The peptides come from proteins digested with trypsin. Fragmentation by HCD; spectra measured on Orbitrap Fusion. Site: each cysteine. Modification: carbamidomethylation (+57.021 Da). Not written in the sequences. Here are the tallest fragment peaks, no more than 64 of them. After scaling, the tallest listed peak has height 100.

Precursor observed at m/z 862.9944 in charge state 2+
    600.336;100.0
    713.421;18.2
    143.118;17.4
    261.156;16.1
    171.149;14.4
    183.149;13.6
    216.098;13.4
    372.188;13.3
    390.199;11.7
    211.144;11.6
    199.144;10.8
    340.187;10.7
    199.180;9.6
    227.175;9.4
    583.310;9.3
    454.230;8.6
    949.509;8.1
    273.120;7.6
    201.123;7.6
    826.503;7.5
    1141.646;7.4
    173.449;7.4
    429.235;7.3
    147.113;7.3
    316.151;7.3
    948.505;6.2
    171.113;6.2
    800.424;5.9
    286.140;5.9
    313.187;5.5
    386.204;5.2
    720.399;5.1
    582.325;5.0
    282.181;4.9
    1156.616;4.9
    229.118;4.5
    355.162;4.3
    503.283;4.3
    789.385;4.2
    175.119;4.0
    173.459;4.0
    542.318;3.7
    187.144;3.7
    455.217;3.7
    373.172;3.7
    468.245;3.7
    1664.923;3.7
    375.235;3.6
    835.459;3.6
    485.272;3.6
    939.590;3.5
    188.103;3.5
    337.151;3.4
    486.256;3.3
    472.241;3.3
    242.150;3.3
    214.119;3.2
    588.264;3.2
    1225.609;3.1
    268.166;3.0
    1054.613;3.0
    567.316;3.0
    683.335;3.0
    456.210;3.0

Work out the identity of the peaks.
m/z 147.113: y1
m/z 261.156: y2
m/z 390.199: y3
m/z 503.283: y4
m/z 600.336: y5
m/z 713.421: y6
m/z 826.503: y7
m/z 939.590: y8
m/z 1054.613: y9
m/z 1141.646: y10
m/z 199.144: b2
m/z 313.187: b3
m/z 372.188: y3-H2O
m/z 373.172: y3-NH3
m/z 485.272: y4-H2O
m/z 486.256: y4-NH3
m/z 582.325: y5-H2O
m/z 583.310: y5-NH3
m/z 454.230: b5-NH3
m/z 567.316: b6-NH3
m/z 171.149: a2
m/z 143.118: internal GL-CO
m/z 171.113: internal GL
m/z 183.149: internal IP-CO
m/z 188.103: internal NT-CO
m/z 199.180: internal II-CO
m/z 201.123: internal LS
m/z 211.144: internal IP
m/z 214.119: internal VN
m/z 216.098: internal NT
m/z 227.175: internal II
m/z 229.118: internal DI
m/z 273.120: internal NTG
m/z 316.151: internal LSD
m/z 340.187: internal PIE
m/z 386.204: internal NTGL
m/z 429.235: internal LSDI

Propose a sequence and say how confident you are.
VVNTGLSDIIIPIENK
Estimated confidence: 0.99
Runners-up: -